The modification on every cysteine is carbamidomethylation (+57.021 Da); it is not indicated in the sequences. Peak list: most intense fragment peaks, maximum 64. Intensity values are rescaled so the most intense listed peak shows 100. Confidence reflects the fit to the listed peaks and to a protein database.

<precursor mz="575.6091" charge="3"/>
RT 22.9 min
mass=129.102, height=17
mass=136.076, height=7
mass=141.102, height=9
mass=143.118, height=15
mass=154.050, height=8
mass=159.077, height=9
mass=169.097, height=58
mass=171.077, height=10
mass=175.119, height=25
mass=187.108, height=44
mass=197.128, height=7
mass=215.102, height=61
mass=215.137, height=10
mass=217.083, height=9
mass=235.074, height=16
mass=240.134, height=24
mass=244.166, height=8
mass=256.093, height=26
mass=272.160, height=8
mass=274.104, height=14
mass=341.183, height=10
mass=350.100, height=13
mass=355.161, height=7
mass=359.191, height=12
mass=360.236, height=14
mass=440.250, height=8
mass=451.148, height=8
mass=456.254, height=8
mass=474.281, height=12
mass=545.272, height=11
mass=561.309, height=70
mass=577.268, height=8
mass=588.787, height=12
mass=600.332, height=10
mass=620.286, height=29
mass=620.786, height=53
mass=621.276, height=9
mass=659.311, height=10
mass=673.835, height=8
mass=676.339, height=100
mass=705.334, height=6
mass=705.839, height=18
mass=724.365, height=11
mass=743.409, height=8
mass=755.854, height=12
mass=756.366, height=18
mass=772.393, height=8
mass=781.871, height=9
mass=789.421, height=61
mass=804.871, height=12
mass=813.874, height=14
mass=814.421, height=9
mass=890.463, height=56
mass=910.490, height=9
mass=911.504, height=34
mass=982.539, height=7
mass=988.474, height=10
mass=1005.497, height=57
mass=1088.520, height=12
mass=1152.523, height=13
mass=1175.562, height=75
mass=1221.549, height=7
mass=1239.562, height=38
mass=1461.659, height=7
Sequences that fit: {"VDTGISM[Oxidation]DTLDSNGKR": "99%"}
Formula: C68H117N21O29S; Monoisotopic mass: 1723.8047 Da; Error: +0.5 ppm; Matched intensity: 66%; Backbone bonds with an ion: 12 of 15; Source protein: GB1/RHD3-type G domain-containing protein (SEY1, A0A8S8ZF01); Residues: 835-850; Measured neutral mass: 1723.805 Da; Residues the ladder does not order: V1-D2, G4-I5, G14-K15
Ion assignments: 676.339: y6+, 1175.562: y11-CH4SO+, 561.309: y5+, 215.102: b2+, 789.421: y7+, 1005.497: y9+, 890.463: y8+, 187.108: a2+, 1239.562: y11+, 620.286: y11++, 256.093: internal-DTG-H2O, 175.119: y1+, 235.074: internal-SM[Oxidation], 360.236: y3+, 274.104: internal-DTG, 1152.523: y10+, 350.100: internal-SM[Oxidation]D, 804.871: y15-NH3++, 474.281: y4+, 359.191: internal-TGIS, 755.854: y14++, 659.311: y6-NH3+, 215.137: internal-TL, 988.474: y9-NH3+, 217.083: internal-DT, 159.077: internal-TG, 772.393: y7-NH3+, 451.148: internal-SM[Oxidation]DT, 272.160: internal-TGI, 355.161: b4-H2O+, 197.128: internal-TL-H2O, 1221.549: y11-H2O+, 705.334: y13++

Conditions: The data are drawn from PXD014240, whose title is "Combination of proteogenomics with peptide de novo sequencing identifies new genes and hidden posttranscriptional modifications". The biological source of the sample is Sordaria macrospora. Conditions of this sample: strain: R19027 (wild type); genotype: wild type; genome: PRJNA391581; material: mycelium; time: 7 days; medium: BMM liquid medium; method: trypsin digestion, pH 8. Proteolysis was carried out with trypsin.